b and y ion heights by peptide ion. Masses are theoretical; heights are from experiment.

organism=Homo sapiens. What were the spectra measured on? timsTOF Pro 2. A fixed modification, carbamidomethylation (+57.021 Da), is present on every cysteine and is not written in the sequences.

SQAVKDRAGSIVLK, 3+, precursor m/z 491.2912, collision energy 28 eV
216.098  346 (b2)
260.197  640 (y2)
287.135  692 (b3)
359.265  717 (y3)
386.203  141 (b4)
422.274  538 (y8++)
457.246  282 (b9++)
479.788  999 (y9++)
500.762  563 (b10++)
543.835  307 (y10++)
557.304  154 (b11++)
593.369  640 (y11++)
628.888  845 (y12++)
785.426  128 (b7)
1113.601  128 (b11)
1185.731  179 (y11)
1212.670  141 (b12)

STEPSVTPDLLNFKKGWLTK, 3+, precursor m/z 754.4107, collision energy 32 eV
248.160  258 (y2)
318.130  314 (b3)
361.245  539 (y3)
601.283  359 (b6)
604.345  528 (y5)
617.869  494 (y10++)
674.411  595 (y11++)
702.330  797 (b7)
731.924  123 (y12++)
732.440  112 (y6)
780.451  629 (y13++)
830.975  460 (y14++)
880.509  303 (y15++)
924.025  550 (y16++)
972.551  999 (y17++)
1037.073  135 (y18++)
1234.731  123 (y10)
1347.815  303 (y11)
1559.894  595 (y13)

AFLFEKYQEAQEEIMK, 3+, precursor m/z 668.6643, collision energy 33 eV
332.197  372 (b3)
391.237  677 (y3)
520.280  169 (y4)
649.323  169 (y5)
698.842  779 (y11++)
763.364  643 (y12++)
836.898  982 (y13++)
848.418  796 (y7)
893.440  711 (y14++)
899.466  999 (b7)
977.461  390 (y8)
1027.525  457 (b8)
1396.678  372 (y11)

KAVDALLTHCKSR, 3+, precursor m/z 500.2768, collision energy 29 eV
344.171  148 (y5++)
390.246  259 (y3)
394.695  474 (y6++)
414.235  155 (b4)
451.237  333 (y7++)
475.277  81 (b9++)
485.272  377 (b5)
507.779  370 (y8++)
543.298  229 (y9++)
550.277  992 (y4)
598.356  96 (b6)
600.811  111 (y10++)
650.346  592 (y11++)
685.864  326 (y12++)
687.336  355 (y5)
711.440  355 (b7)
788.383  999 (y6)
901.467  348 (y7)
1014.551  74 (y8)
1085.588  237 (y9)
1200.615  74 (y10)

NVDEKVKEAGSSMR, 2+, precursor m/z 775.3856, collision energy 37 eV
329.146  509 (b3)
393.191  381 (y3)
458.188  636 (b4)
480.223  999 (y4)
537.245  636 (y5)
586.283  418 (b5)
608.282  436 (y6)
685.352  182 (b6)
737.325  963 (y7)
813.446  381 (b7)
865.420  509 (y8)
964.488  926 (y9)
1013.526  381 (b9)
1092.583  363 (y10)
1221.626  636 (y11)
1336.653  363 (y12)

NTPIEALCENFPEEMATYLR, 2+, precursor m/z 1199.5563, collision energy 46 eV
623.351  999 (y5)
626.314  766 (b6)
899.429  366 (b8)
1109.530  333 (y9)
1142.515  333 (b10)
1289.583  766 (b11)
1370.641  733 (y11)